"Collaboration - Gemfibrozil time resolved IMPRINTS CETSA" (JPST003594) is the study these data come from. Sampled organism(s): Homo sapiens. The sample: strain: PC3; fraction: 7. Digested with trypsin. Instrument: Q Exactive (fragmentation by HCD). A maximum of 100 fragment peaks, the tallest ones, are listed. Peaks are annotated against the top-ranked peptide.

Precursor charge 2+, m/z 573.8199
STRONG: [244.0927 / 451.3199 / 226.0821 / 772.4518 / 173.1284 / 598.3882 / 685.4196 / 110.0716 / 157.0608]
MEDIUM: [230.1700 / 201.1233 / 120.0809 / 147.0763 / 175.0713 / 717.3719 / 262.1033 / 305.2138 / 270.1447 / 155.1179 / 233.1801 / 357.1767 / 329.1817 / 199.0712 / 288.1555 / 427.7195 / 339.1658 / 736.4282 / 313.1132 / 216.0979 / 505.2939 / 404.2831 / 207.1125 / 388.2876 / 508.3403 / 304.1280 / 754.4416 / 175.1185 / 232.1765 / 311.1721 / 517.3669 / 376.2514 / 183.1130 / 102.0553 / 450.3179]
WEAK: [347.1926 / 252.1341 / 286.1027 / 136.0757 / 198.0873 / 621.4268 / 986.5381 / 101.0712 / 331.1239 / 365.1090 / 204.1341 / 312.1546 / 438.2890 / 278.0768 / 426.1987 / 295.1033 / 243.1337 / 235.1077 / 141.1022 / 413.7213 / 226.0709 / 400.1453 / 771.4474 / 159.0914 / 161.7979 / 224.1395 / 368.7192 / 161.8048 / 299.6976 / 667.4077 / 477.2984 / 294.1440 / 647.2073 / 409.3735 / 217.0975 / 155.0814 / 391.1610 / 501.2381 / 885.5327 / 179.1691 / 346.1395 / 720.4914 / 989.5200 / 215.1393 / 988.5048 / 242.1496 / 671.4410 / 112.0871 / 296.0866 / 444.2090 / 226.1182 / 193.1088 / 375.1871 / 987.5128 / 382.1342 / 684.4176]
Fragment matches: 451.3199: y1 +K[TMTpro]; 598.3882: y2 +F; 685.4196: y3 +S; 772.4518: y4 +S; 885.5327: y5 +I; 175.0713: b2 +SS; 262.1033: b3 +S; 375.1871: b4 +I; 667.4077: y3-H2O; 754.4416: y4-H2O; 157.0608: b2-H2O; 244.0927: b3-H2O; 357.1767: b4-H2O; 444.2090: b5-H2O; 147.0763: a2; 347.1926: a4; 173.1284: internal-SI-CO; 183.1130: internal-SI-H2O; 201.1233: internal-SI; 207.1125: internal-SF-CO; 217.0975: internal-SF-H2O; 235.1077: internal-SF; 270.1447: internal-SSI-H2O; 288.1555: internal-SSI; 120.0809: imm. F; 305.2138: intact tag
Likeliest peptide: SSSISSFK[TMTpro]
Chance of being right: 0.99
Modified residues: a TMTpro tag on K8
Precursor error: -0.0 ppm
Matched intensity: 59%
Protein's organism: Homo sapiens
Order taken from the database: none